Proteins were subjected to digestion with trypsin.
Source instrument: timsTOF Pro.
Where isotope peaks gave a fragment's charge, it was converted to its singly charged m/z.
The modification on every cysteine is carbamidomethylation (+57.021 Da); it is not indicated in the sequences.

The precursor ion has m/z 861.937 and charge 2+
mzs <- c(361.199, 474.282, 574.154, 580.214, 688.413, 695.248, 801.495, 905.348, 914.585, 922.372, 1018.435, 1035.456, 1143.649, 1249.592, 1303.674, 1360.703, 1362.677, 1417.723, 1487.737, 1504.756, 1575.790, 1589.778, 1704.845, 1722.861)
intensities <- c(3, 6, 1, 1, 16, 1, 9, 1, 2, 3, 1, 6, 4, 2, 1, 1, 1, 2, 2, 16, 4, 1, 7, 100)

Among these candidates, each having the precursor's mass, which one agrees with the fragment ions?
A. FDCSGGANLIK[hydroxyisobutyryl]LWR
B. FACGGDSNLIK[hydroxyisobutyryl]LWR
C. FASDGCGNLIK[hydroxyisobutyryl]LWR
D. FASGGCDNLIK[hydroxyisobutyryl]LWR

FASGGCDNLIK[hydroxyisobutyryl]LWR (D). b and y ions matched: 11 for A, 12 for B, 13 for C and 17 for D.

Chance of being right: 0.90
Fragment assignments:
361.199: y2
474.282: y3
688.413: y4
801.495: y5
914.585: y6
1143.649: y8
1303.674: y9
1360.703: y10
1417.723: y11
1504.756: y12
1575.790: y13
580.214: b6
695.248: b7
922.372: b9
1035.456: b10
1249.592: b11
1362.677: b12
1487.737: y12-NH3
905.348: b9-NH3
1018.435: b10-NH3
1722.861: precursor